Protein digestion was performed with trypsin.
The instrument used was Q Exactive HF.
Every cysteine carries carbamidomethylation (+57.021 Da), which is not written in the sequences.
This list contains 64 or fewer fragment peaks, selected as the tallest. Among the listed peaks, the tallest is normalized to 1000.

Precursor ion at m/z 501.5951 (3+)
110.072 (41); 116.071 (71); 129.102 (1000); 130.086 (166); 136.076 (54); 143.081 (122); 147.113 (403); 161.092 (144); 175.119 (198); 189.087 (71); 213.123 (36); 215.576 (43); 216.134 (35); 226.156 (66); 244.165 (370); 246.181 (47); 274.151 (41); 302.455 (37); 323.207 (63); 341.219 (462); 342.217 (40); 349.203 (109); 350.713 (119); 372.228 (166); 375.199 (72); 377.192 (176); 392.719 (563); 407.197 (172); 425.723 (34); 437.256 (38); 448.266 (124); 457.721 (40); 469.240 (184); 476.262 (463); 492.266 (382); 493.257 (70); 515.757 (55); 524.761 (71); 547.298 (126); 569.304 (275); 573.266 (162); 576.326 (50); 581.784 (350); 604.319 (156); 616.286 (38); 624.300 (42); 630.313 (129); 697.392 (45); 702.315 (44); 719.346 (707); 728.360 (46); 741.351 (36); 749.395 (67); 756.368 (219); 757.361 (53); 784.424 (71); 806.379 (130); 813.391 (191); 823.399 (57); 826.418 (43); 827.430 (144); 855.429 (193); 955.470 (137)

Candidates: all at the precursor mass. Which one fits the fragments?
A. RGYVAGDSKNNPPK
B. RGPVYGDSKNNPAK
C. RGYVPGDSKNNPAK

A fits best. Matching the b and y ions to the spectrum gives 18 for A, 1 for B and 3 for C.

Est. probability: 0.99
Peak assignments:
- y1-H2O, 129.10
- y1-NH3, 130.09
- imm Y, 136.08
- y1, 147.11
- SK internal, 216.13
- y2-H2O, 226.16
- y2, 244.17
- b5++, 274.15
- y3-H2O, 323.21
- y3, 341.22
- y6++, 349.20
- b3, 377.19
- y7++, 392.72
- a4, 448.27
- b4, 476.26
- b10-H2O++, 515.76
- b10++, 524.76
- b5, 547.30
- y5, 569.30
- b11-NH3++, 573.27
- a6, 576.33
- b11++, 581.78
- b6, 604.32
- b12++, 630.31
- y6, 697.39
- b7-NH3, 702.32
- b7, 719.35
- y7, 784.42
- b8, 806.38